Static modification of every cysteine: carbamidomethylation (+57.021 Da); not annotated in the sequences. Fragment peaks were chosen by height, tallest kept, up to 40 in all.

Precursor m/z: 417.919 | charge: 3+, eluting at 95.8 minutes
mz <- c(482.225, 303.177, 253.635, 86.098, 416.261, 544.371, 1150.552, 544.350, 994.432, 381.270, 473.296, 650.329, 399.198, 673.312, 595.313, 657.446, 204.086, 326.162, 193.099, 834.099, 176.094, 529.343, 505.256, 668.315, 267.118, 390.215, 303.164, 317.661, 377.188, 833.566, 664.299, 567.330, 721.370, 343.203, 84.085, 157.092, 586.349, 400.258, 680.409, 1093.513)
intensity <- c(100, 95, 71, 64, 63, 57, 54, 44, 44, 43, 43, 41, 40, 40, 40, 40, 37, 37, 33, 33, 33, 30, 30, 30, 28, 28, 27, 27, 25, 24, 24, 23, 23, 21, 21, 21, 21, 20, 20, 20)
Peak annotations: 544.350 -> y5 | 657.446 -> y6 +I | 482.225 -> b4 | 595.313 -> b5 +I | 390.215 -> b7(2+) +IA | 343.203 -> y3-NH3 | 86.098 -> Imm-L/I
First choice: MRGHIIAIGRK
Conf.: 90%
Formula: C54H98N20O12S | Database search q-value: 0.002 | Measured neutral mass: 1250.735 Da

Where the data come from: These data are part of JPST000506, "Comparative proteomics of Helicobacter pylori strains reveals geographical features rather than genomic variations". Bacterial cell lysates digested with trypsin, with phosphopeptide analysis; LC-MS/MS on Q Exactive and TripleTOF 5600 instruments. The sample: organism: Helicobacter pylori. The enzyme used for digestion was trypsin.